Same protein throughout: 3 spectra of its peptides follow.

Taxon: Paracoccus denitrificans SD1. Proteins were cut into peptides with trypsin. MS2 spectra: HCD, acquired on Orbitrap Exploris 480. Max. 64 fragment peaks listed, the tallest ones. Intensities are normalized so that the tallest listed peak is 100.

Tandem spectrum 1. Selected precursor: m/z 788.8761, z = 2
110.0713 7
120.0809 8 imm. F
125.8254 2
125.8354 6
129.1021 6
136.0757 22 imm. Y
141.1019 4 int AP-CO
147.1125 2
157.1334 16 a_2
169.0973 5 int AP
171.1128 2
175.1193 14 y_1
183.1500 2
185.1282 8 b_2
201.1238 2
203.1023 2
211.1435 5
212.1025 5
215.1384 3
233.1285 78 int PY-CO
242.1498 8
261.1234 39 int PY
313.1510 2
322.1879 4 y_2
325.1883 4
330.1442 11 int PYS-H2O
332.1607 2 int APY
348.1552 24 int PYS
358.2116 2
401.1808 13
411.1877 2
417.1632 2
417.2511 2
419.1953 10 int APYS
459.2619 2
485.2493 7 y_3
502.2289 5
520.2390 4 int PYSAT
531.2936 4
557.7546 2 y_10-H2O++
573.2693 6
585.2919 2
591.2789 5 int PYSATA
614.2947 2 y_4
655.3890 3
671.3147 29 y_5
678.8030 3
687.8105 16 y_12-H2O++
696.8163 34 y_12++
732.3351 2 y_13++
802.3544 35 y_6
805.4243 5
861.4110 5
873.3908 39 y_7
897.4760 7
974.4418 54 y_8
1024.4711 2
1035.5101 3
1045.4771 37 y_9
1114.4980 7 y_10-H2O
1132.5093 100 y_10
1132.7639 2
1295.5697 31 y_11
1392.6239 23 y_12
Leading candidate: LAPYSATAMGEYFR (99%)

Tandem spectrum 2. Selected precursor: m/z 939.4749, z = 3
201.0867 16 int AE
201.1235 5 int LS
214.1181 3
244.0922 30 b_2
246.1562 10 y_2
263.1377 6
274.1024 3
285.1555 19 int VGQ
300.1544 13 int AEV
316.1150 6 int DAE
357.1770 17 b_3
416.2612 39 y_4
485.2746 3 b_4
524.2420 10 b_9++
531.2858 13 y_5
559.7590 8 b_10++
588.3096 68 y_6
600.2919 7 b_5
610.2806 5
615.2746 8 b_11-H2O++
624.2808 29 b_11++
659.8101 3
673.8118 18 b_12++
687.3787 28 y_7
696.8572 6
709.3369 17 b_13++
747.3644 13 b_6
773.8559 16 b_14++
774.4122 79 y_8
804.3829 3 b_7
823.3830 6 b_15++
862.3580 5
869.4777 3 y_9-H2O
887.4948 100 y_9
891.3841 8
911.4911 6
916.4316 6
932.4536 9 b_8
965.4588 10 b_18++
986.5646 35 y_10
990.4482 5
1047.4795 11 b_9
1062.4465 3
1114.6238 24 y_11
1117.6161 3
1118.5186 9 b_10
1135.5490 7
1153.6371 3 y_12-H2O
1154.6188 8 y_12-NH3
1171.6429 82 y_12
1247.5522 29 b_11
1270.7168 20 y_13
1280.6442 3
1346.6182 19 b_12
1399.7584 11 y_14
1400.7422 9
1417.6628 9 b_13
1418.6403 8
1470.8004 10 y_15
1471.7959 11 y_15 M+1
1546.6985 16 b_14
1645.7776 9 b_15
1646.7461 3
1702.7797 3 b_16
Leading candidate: DQIKN[Deamidated]FGQDAEVAEVGQVLSVGDGIAR (99%)

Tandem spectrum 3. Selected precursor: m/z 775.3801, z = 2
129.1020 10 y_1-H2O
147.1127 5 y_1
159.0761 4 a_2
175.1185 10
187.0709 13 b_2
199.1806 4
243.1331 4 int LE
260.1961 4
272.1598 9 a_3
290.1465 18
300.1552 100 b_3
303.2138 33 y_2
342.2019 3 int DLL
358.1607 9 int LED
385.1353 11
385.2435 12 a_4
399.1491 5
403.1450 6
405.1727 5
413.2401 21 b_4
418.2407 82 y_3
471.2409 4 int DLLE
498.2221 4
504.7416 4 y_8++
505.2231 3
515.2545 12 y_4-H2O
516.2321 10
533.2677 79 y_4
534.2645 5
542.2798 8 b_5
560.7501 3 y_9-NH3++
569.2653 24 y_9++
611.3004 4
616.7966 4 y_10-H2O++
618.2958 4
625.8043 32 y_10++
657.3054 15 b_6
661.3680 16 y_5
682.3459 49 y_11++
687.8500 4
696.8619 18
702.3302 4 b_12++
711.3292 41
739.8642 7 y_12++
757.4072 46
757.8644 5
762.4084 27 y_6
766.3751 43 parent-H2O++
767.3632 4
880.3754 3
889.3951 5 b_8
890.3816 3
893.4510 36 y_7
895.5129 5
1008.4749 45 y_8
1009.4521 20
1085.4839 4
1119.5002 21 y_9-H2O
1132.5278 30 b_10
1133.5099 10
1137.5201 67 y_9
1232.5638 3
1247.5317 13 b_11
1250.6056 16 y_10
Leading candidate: ADLLEDMTKN[Deamidated]DRK (99%)

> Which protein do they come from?
ATP synthase subunit alpha (atpA, A1B8N8).

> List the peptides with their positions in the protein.
DQIKNFGQDAEVAEVGQVLSVGDGIAR (14-40), LAPYSATAMGEYFR (246-259), ADLLEDMTKNDRK (478-490).

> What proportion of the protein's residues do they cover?
Sequence coverage is 11% (54 of 511 residues).